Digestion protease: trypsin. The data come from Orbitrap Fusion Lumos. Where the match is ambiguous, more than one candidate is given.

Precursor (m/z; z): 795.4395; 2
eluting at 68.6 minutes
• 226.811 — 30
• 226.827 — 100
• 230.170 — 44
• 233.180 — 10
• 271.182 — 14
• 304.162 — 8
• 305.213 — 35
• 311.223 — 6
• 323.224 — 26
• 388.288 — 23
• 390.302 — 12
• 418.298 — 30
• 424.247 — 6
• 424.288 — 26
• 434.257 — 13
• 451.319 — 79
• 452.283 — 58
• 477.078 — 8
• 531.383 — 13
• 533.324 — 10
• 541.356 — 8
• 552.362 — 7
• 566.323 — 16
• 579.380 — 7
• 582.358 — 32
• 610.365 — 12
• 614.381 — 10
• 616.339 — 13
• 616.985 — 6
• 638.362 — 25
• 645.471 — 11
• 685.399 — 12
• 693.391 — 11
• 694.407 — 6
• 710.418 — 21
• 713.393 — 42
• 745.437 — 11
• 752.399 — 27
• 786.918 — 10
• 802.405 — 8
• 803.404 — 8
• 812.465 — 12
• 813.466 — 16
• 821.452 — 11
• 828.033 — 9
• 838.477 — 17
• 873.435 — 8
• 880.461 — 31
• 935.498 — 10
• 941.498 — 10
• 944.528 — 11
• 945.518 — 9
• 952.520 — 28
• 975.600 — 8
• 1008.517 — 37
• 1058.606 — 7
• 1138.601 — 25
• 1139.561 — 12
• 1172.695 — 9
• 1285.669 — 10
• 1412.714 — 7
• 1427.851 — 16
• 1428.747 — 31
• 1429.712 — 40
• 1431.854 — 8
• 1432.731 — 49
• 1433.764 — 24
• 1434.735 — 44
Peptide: (tmtpro)-FWNQQMK(tmtpro) (firm)
Modified residues: a TMTpro tag on the N-terminus and a TMTpro tag on K7
Calculated mass: 1588.8681 Da
Error: -2.3 ppm
Backbone bonds with an ion: 6 of 6
Stretches of unproven order: none
What each peak is: 451.32 [y1 +K(tmtpro)] | 582.36 [y2 +M] | 710.42 [y3 +Q] | 838.48 [y4 +Q] | 952.52 [y5 +N] | 1138.60 [y6 +W] | 452.28 [b1 +(tmtpro)-F] | 638.36 [b2 +W] | 752.40 [b3 +N] | 880.46 [b4 +Q] | 1008.52 [b5 +Q] | 1139.56 [b6 +M] | 693.39 [y3-NH3] | 821.45 [y4-NH3] | 935.50 [y5-NH3] | 424.29 [a1] | 610.37 [a2] | 305.21 [intact tag]